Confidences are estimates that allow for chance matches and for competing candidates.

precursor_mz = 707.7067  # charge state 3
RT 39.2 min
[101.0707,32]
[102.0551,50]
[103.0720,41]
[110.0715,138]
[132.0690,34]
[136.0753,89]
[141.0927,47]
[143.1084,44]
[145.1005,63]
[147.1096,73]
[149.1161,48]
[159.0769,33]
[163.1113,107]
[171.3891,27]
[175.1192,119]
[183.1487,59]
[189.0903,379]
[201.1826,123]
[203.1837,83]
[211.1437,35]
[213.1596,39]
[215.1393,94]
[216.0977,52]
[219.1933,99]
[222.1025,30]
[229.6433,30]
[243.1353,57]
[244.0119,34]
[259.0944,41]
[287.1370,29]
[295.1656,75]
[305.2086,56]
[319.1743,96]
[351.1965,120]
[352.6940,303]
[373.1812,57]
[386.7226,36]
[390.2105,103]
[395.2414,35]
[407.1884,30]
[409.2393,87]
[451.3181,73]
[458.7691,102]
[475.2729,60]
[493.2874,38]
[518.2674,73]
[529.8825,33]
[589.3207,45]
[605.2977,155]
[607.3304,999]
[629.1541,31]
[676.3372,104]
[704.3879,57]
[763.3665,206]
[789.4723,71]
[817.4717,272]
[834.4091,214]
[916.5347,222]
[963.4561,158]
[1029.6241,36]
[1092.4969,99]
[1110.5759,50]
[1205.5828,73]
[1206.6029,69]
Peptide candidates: {"[iTRAQ8plex]-TSNPLVLEEASASQAGSR": 0.99}
Modified residues: an iTRAQ 8-plex tag on the N-terminus | Elemental formula: C81[13C]7H149N26[15N]O33 | Monoisotopic mass: 2120.1016 Da | Mass error: -1.6 ppm | Matched intensity: 59% | Bonds covered: 15 of 17 | Precursor neutral mass: 2120.098 Da
Marked peaks:
[101.0707,32] "imm(Q)"
[102.0551,50] "imm(E)"
[103.0720,41] "?"
[110.0715,138] "?"
[132.0690,34] "?"
[136.0753,89] "?"
[141.0927,47] "?"
[143.1084,44] "?"
[145.1005,63] "?"
[147.1096,73] "?"
[149.1161,48] "?"
[159.0769,33] "internal-AS"
[163.1113,107] "?"
[171.3891,27] "?"
[175.1192,119] "y1"
[183.1487,59] "internal-PL-CO"
[189.0903,379] "?"
[201.1826,123] "?"
[203.1837,83] "?"
[211.1437,35] "internal-PL"
[213.1596,39] "internal-LV"
[215.1393,94] "internal-LE-CO"
[216.0977,52] "internal-SQ"
[219.1933,99] "?"
[222.1025,30] "?"
[229.6433,30] "?"
[243.1353,57] "internal-LE"
[244.0119,34] "?"
[259.0944,41] "internal-EE"
[287.1370,29] "internal-ASQ"
[295.1656,75] "?"
[305.2086,56] "?"
[319.1743,96] "y3"
[351.1965,120] "?"
[352.6940,303] "?"
[373.1812,57] "y4-NH3"
[386.7226,36] "?"
[390.2105,103] "y4"
[395.2414,35] "?"
[407.1884,30] "?"
[409.2393,87] "?"
[451.3181,73] "?"
[458.7691,102] "?"
[475.2729,60] "b2-H2O"
[493.2874,38] "b2"
[518.2674,73] "y5"
[529.8825,33] "?"
[589.3207,45] "b3-H2O"
[605.2977,155] "y6"
[607.3304,999] "b3"
[629.1541,31] "?"
[676.3372,104] "y7"
[704.3879,57] "b4"
[763.3665,206] "y8"
[789.4723,71] "a5"
[817.4717,272] "b5"
[834.4091,214] "y9"
[916.5347,222] "b6"
[963.4561,158] "y10"
[1029.6241,36] "b7"
[1092.4969,99] "y11"
[1110.5759,50] "?"
[1205.5828,73] "y12"
[1206.6029,69] "?"

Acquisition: The sample was prepared from Capra hircus. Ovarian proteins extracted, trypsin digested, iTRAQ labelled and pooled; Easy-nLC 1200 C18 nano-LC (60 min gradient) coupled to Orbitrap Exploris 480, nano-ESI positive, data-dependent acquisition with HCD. Conditions of this sample: strain: Anhui white goat; material: ovary; itraq mix: prepubertal and pubertal ovaries. Enzyme used for proteolysis: trypsin.